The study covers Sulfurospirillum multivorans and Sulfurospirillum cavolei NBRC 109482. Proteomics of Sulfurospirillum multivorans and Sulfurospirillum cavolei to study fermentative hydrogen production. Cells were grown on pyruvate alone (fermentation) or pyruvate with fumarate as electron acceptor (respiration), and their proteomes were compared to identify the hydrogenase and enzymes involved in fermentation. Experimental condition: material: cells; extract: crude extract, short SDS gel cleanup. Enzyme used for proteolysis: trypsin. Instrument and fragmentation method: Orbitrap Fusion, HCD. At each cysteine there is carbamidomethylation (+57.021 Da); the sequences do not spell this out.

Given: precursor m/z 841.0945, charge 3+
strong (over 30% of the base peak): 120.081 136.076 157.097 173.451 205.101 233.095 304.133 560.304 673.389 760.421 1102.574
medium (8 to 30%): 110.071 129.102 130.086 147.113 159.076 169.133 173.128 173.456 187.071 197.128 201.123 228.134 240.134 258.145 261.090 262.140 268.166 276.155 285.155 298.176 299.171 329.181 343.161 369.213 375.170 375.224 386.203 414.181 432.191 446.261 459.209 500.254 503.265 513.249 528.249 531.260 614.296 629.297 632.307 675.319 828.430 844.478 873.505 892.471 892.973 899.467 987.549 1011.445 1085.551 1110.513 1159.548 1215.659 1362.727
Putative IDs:
#1 TMAAGVTPVAMEFLDNLSINAVEK (99%)
Calculated monoisotopic mass: 2520.2604 Da
Intensity explained: 79%
Fragment assignments: 147.113 (y1), 276.155 (y2), 375.224 (y3), 446.261 (y4), 560.304 (y5), 673.389 (y6), 760.421 (y7), 873.505 (y8), 987.549 (y9), 1102.574 (y10), 1215.659 (y11), 1362.727 (y12), 233.095 (b2), 304.133 (b3), 375.170 (b4), 432.191 (b5), 531.260 (b6), 632.307 (b7), 828.430 (b9), 899.467 (b10), 1159.548 (b12), 129.102 (y1-H2O), 130.086 (y1-NH3), 258.145 (y2-H2O), 1085.551 (y10-NH3), 414.181 (b5-H2O), 513.249 (b6-H2O), 614.296 (b7-H2O), 205.101 (a2), 503.265 (a6), 157.097 (int. GV), 169.133 (int. PV-CO), 173.128 (int. VT-CO), 197.128 (int. PV), 201.123 (int. VT), 228.134 (int. NL), 261.090 (int. ME), 268.166 (int. PVA), 285.155 (int. NAV), 298.176 (int. VTP), 299.171 (int. INA), 329.181 (int. AGVT), 343.161 (int. LDN), 369.213 (int. TPVA), 386.203 (int. SINA), 528.249 (int. PVAME), 675.319 (int. PVAMEF), 120.081 (immonium F)